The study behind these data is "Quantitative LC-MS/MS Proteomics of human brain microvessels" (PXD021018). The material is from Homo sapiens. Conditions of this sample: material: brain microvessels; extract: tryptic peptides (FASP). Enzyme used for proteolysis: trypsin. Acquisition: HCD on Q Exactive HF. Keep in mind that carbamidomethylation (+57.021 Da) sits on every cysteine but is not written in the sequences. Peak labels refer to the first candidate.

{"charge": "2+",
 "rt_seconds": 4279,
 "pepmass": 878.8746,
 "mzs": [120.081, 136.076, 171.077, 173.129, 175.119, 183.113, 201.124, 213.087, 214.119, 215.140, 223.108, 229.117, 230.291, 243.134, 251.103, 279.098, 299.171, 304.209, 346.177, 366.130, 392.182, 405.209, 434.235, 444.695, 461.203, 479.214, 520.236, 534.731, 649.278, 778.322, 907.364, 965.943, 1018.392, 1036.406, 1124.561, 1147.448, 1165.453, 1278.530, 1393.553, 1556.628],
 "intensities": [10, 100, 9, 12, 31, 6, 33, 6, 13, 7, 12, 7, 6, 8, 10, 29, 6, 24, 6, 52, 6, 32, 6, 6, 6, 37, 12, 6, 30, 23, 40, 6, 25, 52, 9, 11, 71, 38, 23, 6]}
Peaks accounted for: 175.119 y1, 405.209 y3, 520.236 y4, 649.278 y5, 778.322 y6, 907.364 y7, 1036.406 y8, 1165.453 y9, 1278.530 y10, 1393.553 y11, 1556.628 y12, 201.124 b2, 479.214 b4, 1018.392 y8-H2O, 1147.448 y9-H2O, 183.113 b2-H2O, 346.177 b3-H2O, 461.203 b4-H2O, 173.129 a2, 215.140 int LE-CO, 223.108 int SY-CO, 229.117 int DL, 243.134 int LE, 251.103 int SY, 279.098 int YD, 366.130 int SYD, 392.182 int YDL, 136.076 immonium Y
Possible identities: {"ISYDLEEEEEDTER": "very high"}
Chemical formula: C72H109N17O34
Theoretical neutral mass: 1755.7323 Da
Precursor mass error: +1.3 ppm
Protein's organism: Homo sapiens
Cleavage: one end was not made by the enzyme
Order not fixed by the main ion series: I1-S2, T12-E13